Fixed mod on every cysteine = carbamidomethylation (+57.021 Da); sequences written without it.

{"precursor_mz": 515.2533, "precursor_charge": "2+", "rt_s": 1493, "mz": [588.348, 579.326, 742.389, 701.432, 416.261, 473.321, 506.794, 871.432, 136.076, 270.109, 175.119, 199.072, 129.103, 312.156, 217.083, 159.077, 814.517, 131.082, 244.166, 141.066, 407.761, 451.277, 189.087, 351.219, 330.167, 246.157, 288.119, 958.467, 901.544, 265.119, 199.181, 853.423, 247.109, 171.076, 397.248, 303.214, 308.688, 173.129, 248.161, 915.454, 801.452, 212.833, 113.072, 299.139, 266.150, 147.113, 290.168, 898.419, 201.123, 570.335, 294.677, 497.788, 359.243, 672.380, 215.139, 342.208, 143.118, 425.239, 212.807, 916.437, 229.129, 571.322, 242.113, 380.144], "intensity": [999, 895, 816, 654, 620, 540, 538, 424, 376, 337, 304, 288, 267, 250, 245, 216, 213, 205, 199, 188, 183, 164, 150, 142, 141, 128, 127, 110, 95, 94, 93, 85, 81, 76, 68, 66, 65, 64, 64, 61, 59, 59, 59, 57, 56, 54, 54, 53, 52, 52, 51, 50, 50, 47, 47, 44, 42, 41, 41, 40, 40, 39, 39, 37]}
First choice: ASEYYGLAR
Match probability: 0.99
Also possible: none
Elemental formula: C46H68N12O15 | Bond coverage: 8 of 8 | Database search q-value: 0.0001 | Organism: Danio rerio | Observed mass: 1028.492 Da
Annotation: 579.326: y5 | 742.389: y6 | 416.261: y4 | 871.432: y7 | 136.076: immonium Y | 270.109: b3-H2O | 175.119: y1 | 199.072: internal SE-H2O | 217.083: internal SE | 159.077: b2 | 131.082: a2 | 141.066: b2-H2O | 189.087: internal SE-CO | 246.157: y2 | 288.119: b3 | 958.467: y8 | 853.423: y7-H2O | 290.168: y5²⁺ | 359.243: y3 | 229.129: y2-NH3 | 380.144: internal SEY

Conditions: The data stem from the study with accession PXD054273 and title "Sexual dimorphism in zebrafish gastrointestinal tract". organism=Danio rerio. The sample was digested using trypsin. The spectra come from Q Exactive HF, and fragmentation was by HCD.